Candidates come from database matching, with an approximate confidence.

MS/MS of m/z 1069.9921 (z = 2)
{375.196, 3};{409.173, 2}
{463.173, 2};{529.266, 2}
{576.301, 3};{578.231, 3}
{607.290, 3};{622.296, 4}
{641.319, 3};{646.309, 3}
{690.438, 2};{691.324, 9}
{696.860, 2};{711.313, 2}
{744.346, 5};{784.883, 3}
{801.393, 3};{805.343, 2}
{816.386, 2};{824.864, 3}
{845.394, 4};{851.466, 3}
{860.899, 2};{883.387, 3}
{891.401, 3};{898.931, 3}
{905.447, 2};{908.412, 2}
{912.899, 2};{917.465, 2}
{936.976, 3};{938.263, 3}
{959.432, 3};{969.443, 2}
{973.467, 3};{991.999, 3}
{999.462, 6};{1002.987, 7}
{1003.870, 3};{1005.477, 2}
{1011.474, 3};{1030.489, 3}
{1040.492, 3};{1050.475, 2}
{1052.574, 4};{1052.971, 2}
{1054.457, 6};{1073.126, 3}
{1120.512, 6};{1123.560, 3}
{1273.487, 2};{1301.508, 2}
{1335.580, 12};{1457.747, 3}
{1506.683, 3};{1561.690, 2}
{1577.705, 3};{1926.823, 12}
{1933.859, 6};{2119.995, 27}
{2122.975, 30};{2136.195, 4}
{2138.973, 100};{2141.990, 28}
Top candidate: VLYDAELSQM[Oxidation]QTHVSDTSV
Confidence: confident
Could also be: n/a
Elemental formula: C90H143N23O35S | Calculated mass: 2137.9838 Da | Explained intensity: 41% | Bond coverage: 10 of 18 | Protein: Keratin, type II cytoskeletal 4 (KRT4, P19013) | Protein positions: 274-292 | Observed mass: 2137.970 Da | Specificity: one end was not made by the enzyme | Order taken from the database: V1-L2, Y3-D4, S8-M10, S15-V19
Matched peaks: 607.290: y6, 691.324: b6, 744.346: y7, 816.386: b14 2+, 824.864: y15 2+, 845.394: y8, 908.412: b16-H2O 2+, 959.432: b17-NH3 2+, 973.467: y9, 1335.580: y12, 1577.705: y14, 1926.823: y17, 2138.973: p

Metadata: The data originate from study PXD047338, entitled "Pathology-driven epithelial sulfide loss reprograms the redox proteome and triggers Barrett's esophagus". This sample is of Homo sapiens origin. The sample: material: esophageal biopsy. The protein sample was treated with trypsin for digestion. What were the spectra measured on? timsTOF Pro 2.